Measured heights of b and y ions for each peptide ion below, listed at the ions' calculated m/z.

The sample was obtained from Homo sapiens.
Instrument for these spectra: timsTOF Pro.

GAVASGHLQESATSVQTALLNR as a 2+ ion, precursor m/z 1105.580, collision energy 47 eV
(402.246, 100) [y3]
(515.330, 67) [y4]
(580.284, 51) [b7]
(687.415, 68) [y6]
(693.368, 69) [b8]
(815.473, 45) [y7]
(914.542, 42) [y8]
(950.469, 95) [b10]
(1173.659, 15) [y11]
(1209.586, 22) [b13]
(1260.691, 38) [y12]
(1296.618, 5) [b14]
(1389.733, 44) [y13]
(1695.830, 37) [b18]

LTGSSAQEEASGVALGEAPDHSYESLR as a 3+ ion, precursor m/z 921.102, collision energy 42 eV
(446.220, 15) [y7++]
(504.278, 10) [y4]
(517.262, 94) [b6]
(552.259, 72) [y9++]
(652.299, 48) [y11++]
(667.341, 57) [y5]
(680.810, 70) [y12++]
(754.373, 42) [y6]
(772.871, 72) [y14++]
(774.363, 64) [b8]
(903.405, 25) [b9]
(929.950, 71) [y18++]
(994.471, 89) [y19++]
(1006.459, 61) [y8]
(1058.993, 59) [y20++]
(1103.512, 50) [y9]
(1123.022, 83) [y21++]
(1174.549, 50) [y10]
(1202.057, 100) [y23++]
(1217.564, 61) [b13]
(1274.083, 81) [y25++]
(1360.613, 61) [y12]
(1473.697, 40) [y13]

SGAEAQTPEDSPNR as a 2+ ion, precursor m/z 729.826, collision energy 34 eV
(345.140, 45) [b4]
(386.215, 38) [y3]
(416.178, 57) [b5]
(473.247, 76) [y4]
(544.236, 36) [b6]
(588.274, 29) [y5]
(645.284, 43) [b7]
(814.369, 100) [y7]
(915.417, 34) [y8]
(986.406, 27) [b10]
(1043.475, 27) [y9]
(1114.512, 36) [y10]
(1243.555, 26) [y11]
(1314.592, 17) [y12]

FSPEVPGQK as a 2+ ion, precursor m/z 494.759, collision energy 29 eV
(332.193, 46) [y3]
(429.246, 100) [y4]
(528.314, 28) [y5]
(657.357, 33) [y6]
(754.409, 21) [y7]

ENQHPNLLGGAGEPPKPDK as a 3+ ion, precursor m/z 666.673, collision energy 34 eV
(417.199, 95) [b7++]
(469.751, 100) [y9++]
(473.741, 70) [b8++]
(498.261, 74) [y10++]
(509.210, 40) [b4]
(526.772, 70) [y11++]
(584.340, 38) [y5]
(681.393, 93) [y6]
(867.457, 51) [y8]
(938.494, 31) [y9]
(995.516, 43) [y10]
(1052.537, 32) [y11]
(1060.517, 61) [b10]
(1131.554, 70) [b11]
(1188.576, 53) [b12]

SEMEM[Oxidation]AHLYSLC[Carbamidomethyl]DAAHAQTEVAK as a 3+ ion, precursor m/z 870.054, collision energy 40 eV
(317.218, 99) [y3]
(348.122, 38) [b3]
(446.261, 86) [y4]
(513.272, 99) [y10++]
(547.309, 59) [y5]
(675.367, 48) [y6]
(695.237, 93) [b6]
(707.343, 44) [y13++]
(734.799, 73) [b12++]
(746.404, 100) [y7]
(750.859, 81) [y14++]
(792.312, 95) [b13++]
(883.463, 49) [y8]
(888.933, 61) [y16++]
(945.380, 14) [b8]
(957.462, 91) [y17++]
(992.981, 39) [y18++]
(1081.951, 67) [b19++]
(1131.020, 54) [y20++]
(1146.472, 66) [b20++]
(1195.476, 36) [b10]
(1196.006, 83) [b21++]
(1196.540, 61) [y21++]
(1231.525, 55) [b22++]
(1300.595, 8) [y12]

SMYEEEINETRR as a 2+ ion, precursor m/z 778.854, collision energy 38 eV
(511.186, 77) [b4]
(561.310, 94) [y4]
(640.228, 83) [b5]
(675.353, 100) [y5]
(788.437, 76) [y6]
(1125.440, 60) [b9]
(1175.565, 52) [y9]